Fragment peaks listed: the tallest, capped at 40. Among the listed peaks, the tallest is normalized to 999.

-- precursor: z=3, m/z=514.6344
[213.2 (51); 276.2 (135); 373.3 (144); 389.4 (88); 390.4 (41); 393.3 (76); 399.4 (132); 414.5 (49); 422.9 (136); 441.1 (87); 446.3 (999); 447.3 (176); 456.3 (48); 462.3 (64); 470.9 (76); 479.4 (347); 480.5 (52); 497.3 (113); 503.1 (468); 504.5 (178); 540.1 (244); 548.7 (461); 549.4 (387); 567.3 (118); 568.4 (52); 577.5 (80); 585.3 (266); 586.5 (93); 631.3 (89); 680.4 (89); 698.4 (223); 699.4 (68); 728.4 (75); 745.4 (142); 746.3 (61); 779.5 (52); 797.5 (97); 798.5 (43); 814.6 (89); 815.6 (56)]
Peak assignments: 276.2 [y2], 389.4 [y3], 446.3 [y4], 631.3 [y6], 745.4 [y7], 373.3 [y7++], 422.9 [y8++], 479.4 [y9++], 585.3 [b6], 698.4 [b7], 797.5 [b8], 399.4 [b8++], 456.3 [b9++], 548.7 [b11++], 728.4 [y7-NH3], 567.3 [b6-H2O], 680.4 [b7-H2O], 779.5 [b8-H2O], 504.5 [b10-H2O++], 577.5 [b12++ or y11-H2O++], 447.3 [y4 13C], 699.4 [b7 13C], 746.3 [y7 13C], 798.5 [b8 13C]
Likeliest peptide: VGTIDVLVNNAGITR
Confidence: 99%
Monoisotopic mass: 1540.8573 Da | Mass error: +15.6 ppm | Order not shown by the fragments: V1-V6, N10-A11, T14-R15

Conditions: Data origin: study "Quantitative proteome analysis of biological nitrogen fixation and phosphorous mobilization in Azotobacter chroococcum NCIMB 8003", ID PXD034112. Recorded for this sample: organism: Azotobacter chroococcum; strain: NCIMB 8003; material: cells. Cleaved with trypsin. Instrument and fragmentation method: Orbitrap Fusion, CID. MS2 resolution: low (0.5 m/z tolerance).